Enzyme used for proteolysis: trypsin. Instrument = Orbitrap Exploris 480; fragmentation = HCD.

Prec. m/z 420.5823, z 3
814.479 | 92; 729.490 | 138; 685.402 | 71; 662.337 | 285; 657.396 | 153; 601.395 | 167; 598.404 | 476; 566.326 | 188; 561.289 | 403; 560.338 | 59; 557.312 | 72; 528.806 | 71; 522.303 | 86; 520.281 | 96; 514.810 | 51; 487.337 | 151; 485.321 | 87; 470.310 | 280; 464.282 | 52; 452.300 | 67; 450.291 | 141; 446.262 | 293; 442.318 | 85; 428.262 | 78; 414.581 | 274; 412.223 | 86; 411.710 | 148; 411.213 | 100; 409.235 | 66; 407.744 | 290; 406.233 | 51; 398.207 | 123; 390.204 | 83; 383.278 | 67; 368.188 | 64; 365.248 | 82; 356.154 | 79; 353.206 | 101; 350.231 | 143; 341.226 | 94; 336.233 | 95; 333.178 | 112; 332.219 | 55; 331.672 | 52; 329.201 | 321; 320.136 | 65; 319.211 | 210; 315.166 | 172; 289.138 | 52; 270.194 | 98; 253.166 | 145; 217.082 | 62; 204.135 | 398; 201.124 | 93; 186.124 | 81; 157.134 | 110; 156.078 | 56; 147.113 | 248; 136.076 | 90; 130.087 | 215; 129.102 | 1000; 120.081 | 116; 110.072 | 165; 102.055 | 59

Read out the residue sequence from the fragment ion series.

Precursor record: m/z 420.5823 | charge 3+ | neutral mass 1258.725 Da.

In the y series, reading runs from the C-terminus and begins at water plus a proton (19.018):
y1 147.113: +128.095 = K
y2 204.135: +57.022 = G
y3 333.178: +129.043 = E
y4 446.262: +113.084 = L/I
y5 561.289: +115.027 = D
y6 662.337: +101.048 = T
Delta mass, final y ion to intact peptide (MH+): 597.40 = an unresolved gap

The b series is read from the N-terminus and starts from a proton (1.007):
b2 270.194: +269.187 = maybe L/I + R; order not shown
b3 383.278: +113.084 = L/I
b4 470.310: +87.032 = S
b5 598.404: +128.094 = K
b7 814.479: +216.075 = maybe C + L/I, or D + T, or E + S; order not shown

From these steps alone: <gap 269.187>LSKTDLEGK. Read L as L or I.

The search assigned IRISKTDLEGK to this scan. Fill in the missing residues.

The gap of 269.187 is IR, calculated 269.185.
Calculated mass 1258.725 Da; observed 1258.725 Da.

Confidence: 99%
Peak identities: 102.06 immonium E | 129.10 y1-H2O | 130.09 y1-NH3 | 147.11 y1 | 186.12 y2-H2O | 201.12 int. IS | 204.14 y2 | 217.08 int. TD | 253.17 b2-NH3 | 270.19 b2 | 315.17 y3-H2O | 331.67 y6 2+ | 333.18 y3 | 341.23 b6-H2O 2+ | 350.23 b6 2+ | 383.28 b3 | 407.74 b7 2+ | 414.58 parent-H2O 3+ | 442.32 a4 | 446.26 y4 | 452.30 b4-H2O | 464.28 b8 2+ | 470.31 b4 | 485.32 int. RISK | 528.81 b9 2+ | 557.31 b10 2+ | 561.29 y5 | 598.40 b5 | 662.34 y6 | 814.48 b7